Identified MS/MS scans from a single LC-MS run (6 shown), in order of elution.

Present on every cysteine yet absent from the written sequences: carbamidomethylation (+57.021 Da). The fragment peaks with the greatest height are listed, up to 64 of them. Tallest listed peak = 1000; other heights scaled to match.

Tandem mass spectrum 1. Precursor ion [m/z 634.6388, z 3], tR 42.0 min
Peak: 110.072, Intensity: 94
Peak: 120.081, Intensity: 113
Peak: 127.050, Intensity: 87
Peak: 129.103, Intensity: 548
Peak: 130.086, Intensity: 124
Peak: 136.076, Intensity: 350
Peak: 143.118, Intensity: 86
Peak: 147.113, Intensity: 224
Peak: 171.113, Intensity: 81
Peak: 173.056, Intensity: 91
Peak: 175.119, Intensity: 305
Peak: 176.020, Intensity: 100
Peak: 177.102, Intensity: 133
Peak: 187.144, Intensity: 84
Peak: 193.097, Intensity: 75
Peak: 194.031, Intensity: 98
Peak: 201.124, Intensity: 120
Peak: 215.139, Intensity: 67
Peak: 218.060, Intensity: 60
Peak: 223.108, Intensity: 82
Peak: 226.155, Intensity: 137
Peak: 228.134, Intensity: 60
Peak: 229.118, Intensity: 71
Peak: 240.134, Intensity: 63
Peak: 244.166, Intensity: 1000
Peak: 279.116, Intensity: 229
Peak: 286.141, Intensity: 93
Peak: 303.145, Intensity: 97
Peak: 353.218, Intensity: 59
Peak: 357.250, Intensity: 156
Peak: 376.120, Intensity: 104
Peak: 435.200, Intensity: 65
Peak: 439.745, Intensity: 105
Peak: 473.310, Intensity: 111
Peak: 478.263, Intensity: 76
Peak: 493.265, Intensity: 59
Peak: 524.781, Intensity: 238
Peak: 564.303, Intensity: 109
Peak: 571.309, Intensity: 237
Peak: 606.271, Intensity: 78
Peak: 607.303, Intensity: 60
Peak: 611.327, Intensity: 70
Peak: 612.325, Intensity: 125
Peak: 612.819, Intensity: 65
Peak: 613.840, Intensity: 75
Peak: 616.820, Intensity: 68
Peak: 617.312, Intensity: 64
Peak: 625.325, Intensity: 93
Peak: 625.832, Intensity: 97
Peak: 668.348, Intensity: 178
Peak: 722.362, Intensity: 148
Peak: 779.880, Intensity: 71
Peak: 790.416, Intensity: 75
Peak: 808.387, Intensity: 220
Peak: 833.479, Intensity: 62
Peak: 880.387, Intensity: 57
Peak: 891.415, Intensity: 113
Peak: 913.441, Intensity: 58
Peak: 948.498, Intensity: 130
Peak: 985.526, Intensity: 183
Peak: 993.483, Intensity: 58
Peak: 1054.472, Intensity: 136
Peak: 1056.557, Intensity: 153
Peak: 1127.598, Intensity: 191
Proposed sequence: GDLGDGCVAAGGHFNPTKK with an M+1 precursor
Estimated probability: 99%
Other possibilities: none found
Modified residues: only the fixed ones
Molecular formula: C80H125N25O27S
Marked peaks: {"H immonium": 110.072, "F immonium": 120.081, "y1-H2O": 129.103, "y1-NH3": 130.086, "y1": 147.113, "b2": 173.056, "b3": 286.141, "y4": 473.310, "y9++": 493.265, "y11++": 564.303, "y12++": 613.840, "y14++": 722.362, "y15++": 779.880, "y16++": 808.387, "y18-H2O++": 913.441, "y9": 985.526, "y10": 1056.557, "y11": 1127.598}

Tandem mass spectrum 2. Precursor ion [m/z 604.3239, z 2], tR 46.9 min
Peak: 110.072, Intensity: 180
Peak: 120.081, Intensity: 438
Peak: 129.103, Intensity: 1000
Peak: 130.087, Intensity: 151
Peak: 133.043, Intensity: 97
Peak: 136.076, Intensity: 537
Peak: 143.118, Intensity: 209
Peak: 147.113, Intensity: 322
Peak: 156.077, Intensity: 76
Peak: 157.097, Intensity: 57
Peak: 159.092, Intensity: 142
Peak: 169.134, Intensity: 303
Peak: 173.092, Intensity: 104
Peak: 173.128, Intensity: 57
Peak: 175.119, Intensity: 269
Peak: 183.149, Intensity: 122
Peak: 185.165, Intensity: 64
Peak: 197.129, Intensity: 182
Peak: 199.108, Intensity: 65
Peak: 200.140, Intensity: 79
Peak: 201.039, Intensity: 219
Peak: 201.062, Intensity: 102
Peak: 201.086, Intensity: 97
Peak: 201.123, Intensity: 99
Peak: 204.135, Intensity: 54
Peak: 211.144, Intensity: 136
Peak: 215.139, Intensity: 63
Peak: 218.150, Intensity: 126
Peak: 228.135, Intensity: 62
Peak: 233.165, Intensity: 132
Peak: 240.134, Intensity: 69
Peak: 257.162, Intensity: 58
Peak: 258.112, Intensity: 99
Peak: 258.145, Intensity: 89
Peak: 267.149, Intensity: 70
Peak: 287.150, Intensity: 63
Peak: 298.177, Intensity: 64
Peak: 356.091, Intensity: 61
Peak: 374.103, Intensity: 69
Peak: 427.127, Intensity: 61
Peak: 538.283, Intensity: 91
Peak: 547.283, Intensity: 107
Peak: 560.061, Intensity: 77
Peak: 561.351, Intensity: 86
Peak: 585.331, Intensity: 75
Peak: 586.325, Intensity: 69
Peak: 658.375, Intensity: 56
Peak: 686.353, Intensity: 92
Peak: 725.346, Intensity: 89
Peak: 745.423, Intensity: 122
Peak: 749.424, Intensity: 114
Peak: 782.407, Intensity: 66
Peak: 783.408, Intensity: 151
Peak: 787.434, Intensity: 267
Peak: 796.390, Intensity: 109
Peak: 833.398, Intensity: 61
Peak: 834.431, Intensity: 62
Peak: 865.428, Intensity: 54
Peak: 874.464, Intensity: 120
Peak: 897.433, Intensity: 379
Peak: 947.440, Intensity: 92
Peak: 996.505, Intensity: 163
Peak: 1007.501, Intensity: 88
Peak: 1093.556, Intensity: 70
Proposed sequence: IPVTASESFQK with an M+1 precursor
Estimated probability: 99%
Other possibilities: none found
Modified residues: none
Molecular formula: C54H87N13O18
Marked peaks: {"F immonium": 120.081, "y1-H2O": 129.103, "y1-NH3": 130.087, "y1": 147.113, "a2": 183.149, "b2": 211.144, "y2-H2O": 257.162, "y2-NH3": 258.145, "PVT internal": 298.177, "y10-H2O++": 538.283, "y10++": 547.283, "y6": 725.346, "y7": 796.390, "y8": 897.433, "y9": 996.505, "y10": 1093.556}

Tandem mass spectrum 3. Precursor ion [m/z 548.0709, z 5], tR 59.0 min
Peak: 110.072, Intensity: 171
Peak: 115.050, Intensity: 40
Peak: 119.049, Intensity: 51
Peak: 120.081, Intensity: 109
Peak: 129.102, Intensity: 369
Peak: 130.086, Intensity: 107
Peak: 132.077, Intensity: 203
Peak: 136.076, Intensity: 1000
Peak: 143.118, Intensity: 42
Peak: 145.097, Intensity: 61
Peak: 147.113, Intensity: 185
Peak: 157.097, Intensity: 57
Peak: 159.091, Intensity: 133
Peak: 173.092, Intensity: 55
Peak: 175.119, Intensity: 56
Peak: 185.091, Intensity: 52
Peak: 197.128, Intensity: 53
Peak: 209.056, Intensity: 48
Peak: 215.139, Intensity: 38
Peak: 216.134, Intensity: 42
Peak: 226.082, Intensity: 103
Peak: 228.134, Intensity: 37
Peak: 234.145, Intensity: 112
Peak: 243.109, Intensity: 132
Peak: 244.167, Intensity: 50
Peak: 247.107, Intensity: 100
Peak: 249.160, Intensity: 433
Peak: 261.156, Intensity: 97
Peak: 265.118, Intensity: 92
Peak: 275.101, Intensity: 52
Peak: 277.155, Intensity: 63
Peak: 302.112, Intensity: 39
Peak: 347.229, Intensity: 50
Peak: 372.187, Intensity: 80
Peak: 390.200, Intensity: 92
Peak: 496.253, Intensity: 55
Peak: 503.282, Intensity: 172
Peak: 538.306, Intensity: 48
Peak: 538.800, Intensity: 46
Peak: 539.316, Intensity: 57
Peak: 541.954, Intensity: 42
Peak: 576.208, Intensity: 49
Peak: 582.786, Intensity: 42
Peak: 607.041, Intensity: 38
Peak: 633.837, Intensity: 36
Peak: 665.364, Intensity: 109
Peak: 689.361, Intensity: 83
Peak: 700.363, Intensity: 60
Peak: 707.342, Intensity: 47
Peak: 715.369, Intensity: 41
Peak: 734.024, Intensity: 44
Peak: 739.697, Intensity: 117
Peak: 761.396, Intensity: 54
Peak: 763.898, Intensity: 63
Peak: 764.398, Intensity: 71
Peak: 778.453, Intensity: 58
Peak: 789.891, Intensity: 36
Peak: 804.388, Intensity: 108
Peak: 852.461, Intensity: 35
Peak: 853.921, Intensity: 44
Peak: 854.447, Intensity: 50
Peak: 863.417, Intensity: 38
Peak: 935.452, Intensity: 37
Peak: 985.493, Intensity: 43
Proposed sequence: YINQPSYYKDHVEISHNYHLSK with an M+1 precursor
Estimated probability: 98%
Other possibilities: none found
Modified residues: none
Molecular formula: C125H179N33O37
Marked peaks: {"H immonium": 110.072, "y1-H2O": 129.102, "y1-NH3": 130.086, "Y immonium": 136.076, "y1": 147.113, "PS-CO internal": 157.097, "PS internal": 185.091, "y2-H2O": 216.134, "IN internal": 228.134, "y2": 234.145, "NQ internal": 243.109, "a2": 249.160, "b2": 277.155, "y3": 347.229, "y17+++": 707.342, "y18+++": 739.697, "y6": 761.396, "y13++": 789.891, "y8": 985.493}

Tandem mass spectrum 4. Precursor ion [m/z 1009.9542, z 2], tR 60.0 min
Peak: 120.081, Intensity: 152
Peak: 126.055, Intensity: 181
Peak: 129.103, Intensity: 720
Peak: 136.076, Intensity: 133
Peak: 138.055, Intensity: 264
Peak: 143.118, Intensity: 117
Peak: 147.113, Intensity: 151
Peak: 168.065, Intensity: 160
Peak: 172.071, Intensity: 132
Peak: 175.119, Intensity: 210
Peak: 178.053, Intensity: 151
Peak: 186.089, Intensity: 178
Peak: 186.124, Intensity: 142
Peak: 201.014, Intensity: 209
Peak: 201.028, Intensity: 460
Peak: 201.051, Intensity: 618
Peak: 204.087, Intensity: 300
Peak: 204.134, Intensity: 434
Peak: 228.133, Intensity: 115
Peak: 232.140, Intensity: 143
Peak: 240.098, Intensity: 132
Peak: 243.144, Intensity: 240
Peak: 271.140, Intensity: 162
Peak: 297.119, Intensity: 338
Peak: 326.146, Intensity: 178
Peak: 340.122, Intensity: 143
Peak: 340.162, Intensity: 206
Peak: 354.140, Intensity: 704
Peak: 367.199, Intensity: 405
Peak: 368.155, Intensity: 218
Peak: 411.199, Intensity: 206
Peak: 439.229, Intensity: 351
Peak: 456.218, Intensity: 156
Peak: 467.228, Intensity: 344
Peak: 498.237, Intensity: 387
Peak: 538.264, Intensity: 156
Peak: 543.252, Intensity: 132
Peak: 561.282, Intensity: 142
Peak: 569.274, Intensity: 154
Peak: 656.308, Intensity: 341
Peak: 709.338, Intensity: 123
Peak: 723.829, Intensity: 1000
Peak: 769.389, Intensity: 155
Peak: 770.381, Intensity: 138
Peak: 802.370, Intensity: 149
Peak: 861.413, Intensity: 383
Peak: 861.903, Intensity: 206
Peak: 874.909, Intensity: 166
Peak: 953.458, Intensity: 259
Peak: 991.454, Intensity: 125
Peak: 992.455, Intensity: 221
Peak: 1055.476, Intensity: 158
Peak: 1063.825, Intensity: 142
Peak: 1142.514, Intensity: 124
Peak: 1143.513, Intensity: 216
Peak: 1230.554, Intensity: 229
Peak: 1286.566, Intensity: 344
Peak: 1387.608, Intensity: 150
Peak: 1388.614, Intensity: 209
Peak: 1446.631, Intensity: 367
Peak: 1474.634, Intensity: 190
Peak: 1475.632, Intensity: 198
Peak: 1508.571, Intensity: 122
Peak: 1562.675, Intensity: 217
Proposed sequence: GGGVNASSTGSSGNDLSAMYGK with an M+2 precursor
Estimated probability: 99%
Other possibilities: none found
Modified residues: none
Molecular formula: C80H129N25O34S
Marked peaks: {"y1-H2O": 129.103, "Y immonium": 136.076, "y1": 147.113, "b3": 172.071, "y2-H2O": 186.124, "y2": 204.134, "a4": 243.144, "b4": 271.140, "y3": 367.199, "b5-NH3": 368.155, "b6": 456.218, "y4": 498.237, "b7": 543.252, "y5": 569.274, "y6": 656.308, "y7": 769.389, "y10": 1055.476, "y11": 1142.514, "y11 13C": 1143.513, "y13": 1286.566, "y14": 1387.608, "y14 13C": 1388.614, "y15": 1474.634, "y15 13C": 1475.632}

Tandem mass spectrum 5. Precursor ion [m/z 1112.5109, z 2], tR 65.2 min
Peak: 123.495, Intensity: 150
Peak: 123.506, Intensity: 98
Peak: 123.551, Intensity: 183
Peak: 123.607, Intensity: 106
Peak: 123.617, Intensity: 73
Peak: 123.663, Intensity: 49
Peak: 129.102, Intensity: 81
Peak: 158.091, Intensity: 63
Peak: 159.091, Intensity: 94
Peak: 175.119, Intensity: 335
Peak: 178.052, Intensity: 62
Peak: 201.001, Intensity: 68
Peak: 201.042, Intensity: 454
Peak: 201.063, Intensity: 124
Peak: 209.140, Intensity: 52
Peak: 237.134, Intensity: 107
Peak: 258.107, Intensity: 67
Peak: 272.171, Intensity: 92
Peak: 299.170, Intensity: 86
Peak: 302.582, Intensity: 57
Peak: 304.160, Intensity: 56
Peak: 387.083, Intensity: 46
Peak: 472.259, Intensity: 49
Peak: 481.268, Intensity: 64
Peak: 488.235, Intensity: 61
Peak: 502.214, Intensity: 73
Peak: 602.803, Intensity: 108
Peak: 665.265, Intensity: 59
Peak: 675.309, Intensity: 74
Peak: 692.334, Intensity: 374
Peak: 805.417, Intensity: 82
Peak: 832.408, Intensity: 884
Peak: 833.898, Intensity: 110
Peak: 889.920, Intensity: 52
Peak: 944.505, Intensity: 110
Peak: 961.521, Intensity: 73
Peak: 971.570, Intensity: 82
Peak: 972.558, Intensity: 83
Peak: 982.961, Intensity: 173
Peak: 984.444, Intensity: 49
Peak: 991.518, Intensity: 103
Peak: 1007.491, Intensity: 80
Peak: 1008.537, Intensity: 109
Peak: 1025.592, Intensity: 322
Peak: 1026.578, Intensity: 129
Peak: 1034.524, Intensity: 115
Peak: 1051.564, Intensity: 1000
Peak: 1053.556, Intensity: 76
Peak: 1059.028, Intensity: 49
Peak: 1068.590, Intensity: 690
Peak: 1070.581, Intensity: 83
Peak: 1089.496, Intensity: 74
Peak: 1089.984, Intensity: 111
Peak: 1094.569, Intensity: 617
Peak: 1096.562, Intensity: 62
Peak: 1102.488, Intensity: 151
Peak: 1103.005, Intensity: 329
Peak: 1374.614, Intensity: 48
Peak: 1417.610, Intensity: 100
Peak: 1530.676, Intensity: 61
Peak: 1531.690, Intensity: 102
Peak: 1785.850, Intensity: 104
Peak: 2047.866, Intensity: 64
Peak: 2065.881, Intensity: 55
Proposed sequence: AGEWDTQTENERIPYQER with an M+2 precursor
Estimated probability: 99%
Other possibilities: none found
Modified residues: none
Molecular formula: C94H140N28O35
Marked peaks: {"y1-NH3": 158.091, "W immonium": 159.091, "y1": 175.119, "b3": 258.107, "y2": 304.160, "y9++": 602.803, "y5-NH3": 675.309, "y5": 692.334, "y6": 805.417, "y13++": 832.408, "y14++": 889.920, "y7-NH3": 944.505, "y7": 961.521, "y15++": 982.961, "p-H2O++": 1102.488, "p-NH3++": 1103.005, "b12": 1417.610, "b13": 1530.676, "b13 13C": 1531.690, "b17": 2047.866}

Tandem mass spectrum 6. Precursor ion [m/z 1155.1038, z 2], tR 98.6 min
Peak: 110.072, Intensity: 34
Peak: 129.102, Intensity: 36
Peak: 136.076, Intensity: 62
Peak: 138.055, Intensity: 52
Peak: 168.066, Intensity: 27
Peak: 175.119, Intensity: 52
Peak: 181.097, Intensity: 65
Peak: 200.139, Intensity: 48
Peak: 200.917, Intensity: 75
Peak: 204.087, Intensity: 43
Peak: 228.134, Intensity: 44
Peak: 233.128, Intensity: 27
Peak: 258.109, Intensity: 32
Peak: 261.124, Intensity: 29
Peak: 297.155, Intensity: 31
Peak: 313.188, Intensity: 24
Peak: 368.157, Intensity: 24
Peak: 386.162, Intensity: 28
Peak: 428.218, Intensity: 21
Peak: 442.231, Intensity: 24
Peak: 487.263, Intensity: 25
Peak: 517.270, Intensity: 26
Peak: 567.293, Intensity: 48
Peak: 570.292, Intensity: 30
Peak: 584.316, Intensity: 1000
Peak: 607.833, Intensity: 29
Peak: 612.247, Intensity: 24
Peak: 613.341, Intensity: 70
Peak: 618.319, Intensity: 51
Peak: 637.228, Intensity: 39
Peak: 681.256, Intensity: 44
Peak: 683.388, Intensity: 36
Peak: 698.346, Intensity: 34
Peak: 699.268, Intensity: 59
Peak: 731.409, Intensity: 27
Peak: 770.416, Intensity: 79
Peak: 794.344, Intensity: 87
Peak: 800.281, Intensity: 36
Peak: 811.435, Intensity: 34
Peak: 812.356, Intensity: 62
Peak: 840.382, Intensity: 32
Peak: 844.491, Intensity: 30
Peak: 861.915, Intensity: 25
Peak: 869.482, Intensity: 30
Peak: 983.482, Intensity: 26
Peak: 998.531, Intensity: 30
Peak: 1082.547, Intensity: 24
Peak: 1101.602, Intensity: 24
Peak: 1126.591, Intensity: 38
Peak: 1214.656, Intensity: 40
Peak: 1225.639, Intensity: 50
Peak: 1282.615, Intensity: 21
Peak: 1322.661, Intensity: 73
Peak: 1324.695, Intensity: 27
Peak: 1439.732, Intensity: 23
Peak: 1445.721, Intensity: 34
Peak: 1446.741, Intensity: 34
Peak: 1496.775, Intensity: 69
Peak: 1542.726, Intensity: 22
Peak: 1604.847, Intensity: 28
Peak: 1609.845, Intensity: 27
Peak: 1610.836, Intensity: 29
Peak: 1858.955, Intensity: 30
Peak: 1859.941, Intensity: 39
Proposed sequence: AIQEQQLGDVVQEVSVPPQSR with an M+2 precursor
Estimated probability: 99%
Other possibilities: none found
Modified residues: none
Molecular formula: C98H163N29O35
Marked peaks: {"y1": 175.119, "VQ-CO internal": 200.139, "VQ internal": 228.134, "QE internal": 258.109, "b3": 313.188, "b4": 442.231, "y4": 487.263, "y5-NH3": 567.293, "b5": 570.292, "y5": 584.316, "y11++": 613.341, "y6": 683.388, "b6": 698.346, "y7": 770.416, "b7": 811.435, "y8": 869.482, "b9": 983.482, "y9": 998.531, "b10": 1082.547, "y10": 1126.591, "y11": 1225.639, "y13": 1439.732, "y14": 1496.775, "y15": 1609.845, "y15 13C": 1610.836}

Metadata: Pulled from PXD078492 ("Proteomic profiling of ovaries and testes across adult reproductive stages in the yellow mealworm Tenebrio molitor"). The sample analysed here came from Tenebrio molitor. The study profiles the proteomes of adult yellow mealworm gonads to follow reproductive ageing. Ovaries and testes were taken from one eclosion cohort at 1, 20 and 50 days after eclosion: newly emerged adults, peak oviposition and post-peak. The protease used was trypsin. Fragmentation was carried out by HCD, with Q Exactive HF as the instrument.